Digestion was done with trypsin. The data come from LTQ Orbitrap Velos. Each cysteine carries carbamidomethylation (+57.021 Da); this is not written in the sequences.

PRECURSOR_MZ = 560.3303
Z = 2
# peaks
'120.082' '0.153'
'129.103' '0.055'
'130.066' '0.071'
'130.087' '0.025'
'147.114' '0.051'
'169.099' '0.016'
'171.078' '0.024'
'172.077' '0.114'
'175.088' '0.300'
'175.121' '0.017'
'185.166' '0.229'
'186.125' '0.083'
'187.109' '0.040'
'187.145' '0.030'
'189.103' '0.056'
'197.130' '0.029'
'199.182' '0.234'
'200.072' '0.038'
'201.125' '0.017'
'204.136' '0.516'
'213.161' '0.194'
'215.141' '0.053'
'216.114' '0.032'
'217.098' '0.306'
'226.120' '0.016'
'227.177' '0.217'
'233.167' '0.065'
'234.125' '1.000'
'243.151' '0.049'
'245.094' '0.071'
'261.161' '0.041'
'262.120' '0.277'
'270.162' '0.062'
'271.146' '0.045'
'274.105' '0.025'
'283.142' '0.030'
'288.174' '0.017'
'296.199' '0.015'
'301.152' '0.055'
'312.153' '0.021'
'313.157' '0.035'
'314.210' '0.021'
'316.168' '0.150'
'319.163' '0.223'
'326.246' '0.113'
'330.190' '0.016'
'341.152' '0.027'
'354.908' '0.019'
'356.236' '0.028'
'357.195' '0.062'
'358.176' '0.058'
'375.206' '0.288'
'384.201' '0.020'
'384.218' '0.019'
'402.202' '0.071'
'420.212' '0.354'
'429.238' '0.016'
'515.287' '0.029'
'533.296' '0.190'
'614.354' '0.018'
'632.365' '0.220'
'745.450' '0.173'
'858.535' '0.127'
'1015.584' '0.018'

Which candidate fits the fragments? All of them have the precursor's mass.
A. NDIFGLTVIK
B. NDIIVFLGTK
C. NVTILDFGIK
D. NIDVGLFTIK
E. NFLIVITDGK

Option E: NFLIVITDGK.

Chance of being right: 99%
Explained peaks: 120.082 [imm(F)], 129.103 [y1-H2O], 130.087 [y1-NH3], 147.114 [y1], 185.166 [int(IV-CO)], 186.125 [y2-H2O], 187.109 [y2-NH3], 187.145 [int(IT-CO)], 197.130 [int(IT-H2O)], 199.182 [int(LI-CO)], 204.136 [y2], 213.161 [int(IV)], 215.141 [int(IT)], 227.177 [int(LI)], 233.167 [int(FL-CO)], 234.125 [a2], 245.094 [b2-NH3], 261.161 [int(FL)], 262.120 [b2], 274.105 [int(TDG)], 296.199 [int(VIT-H2O)], 301.152 [y3-H2O], 314.210 [int(VIT)], 319.163 [y3], 326.246 [int(LIV)], 357.195 [b3-H2O], 358.176 [b3-NH3], 375.206 [b3], 402.202 [y4-H2O], 420.212 [y4], 429.238 [int(VITD)], 515.287 [y5-H2O], 533.296 [y5], 614.354 [y6-H2O], 632.365 [y6], 745.450 [y7], 858.535 [y8]